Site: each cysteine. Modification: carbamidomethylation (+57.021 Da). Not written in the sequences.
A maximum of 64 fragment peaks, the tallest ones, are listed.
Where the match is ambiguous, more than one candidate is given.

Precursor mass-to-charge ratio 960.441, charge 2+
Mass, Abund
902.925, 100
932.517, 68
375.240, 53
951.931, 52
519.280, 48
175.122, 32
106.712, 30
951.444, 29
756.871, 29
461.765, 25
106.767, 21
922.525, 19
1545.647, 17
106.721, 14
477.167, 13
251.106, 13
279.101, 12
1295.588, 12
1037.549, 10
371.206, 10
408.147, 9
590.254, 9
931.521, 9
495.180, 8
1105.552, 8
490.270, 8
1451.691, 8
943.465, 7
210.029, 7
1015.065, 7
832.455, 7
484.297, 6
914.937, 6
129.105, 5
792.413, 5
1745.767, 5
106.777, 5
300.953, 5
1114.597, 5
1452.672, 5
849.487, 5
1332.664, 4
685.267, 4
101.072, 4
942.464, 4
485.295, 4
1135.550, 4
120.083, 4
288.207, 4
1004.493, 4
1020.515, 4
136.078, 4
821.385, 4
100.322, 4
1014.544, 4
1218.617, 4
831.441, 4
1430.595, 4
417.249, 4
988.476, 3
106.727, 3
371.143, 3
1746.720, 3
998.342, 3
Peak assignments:
175.122 → y(1) +R
288.207 → y(2) +I
375.240 → y(3) +S
490.270 → y(4) +D
922.525 → y(7) +IYR
461.765 → y(7)^2
1037.549 → y(8) +D
519.280 → y(8)^2
756.871 → y(12)^2
821.385 → y(13)^2 +E
902.925 → y(14)^2 +Y
279.101 → b(2) +DY
408.147 → b(3) +E
495.180 → b(4) +S
1545.647 → b(12)
1745.767 → b(14) +SI
792.413 → y(6)-NH3
1135.550 → y(9)-NH3
1295.588 → y(10)-NH3
477.167 → b(4)-H2O
590.254 → b(5)-H2O
251.106 → a(2)
951.931 → precursor-NH3^2
136.078 → Imm-Y
First choice: DYESICDDIYRDSIR - 0.99
Chemical formula: C80H122N22O31S
Monoisotopic mass: 1918.8367 Da
Explained intensity: 59%
Bonds covered: 10 of 14
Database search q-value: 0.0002

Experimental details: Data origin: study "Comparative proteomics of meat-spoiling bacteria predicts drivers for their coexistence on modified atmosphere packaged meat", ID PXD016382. Sample details: material: bacterial cells; medium: meat simulation medium; time: exponential growth phase. The proteins had been digested by trypsin. MS2 spectra: HCD, acquired on Q Exactive HF-X.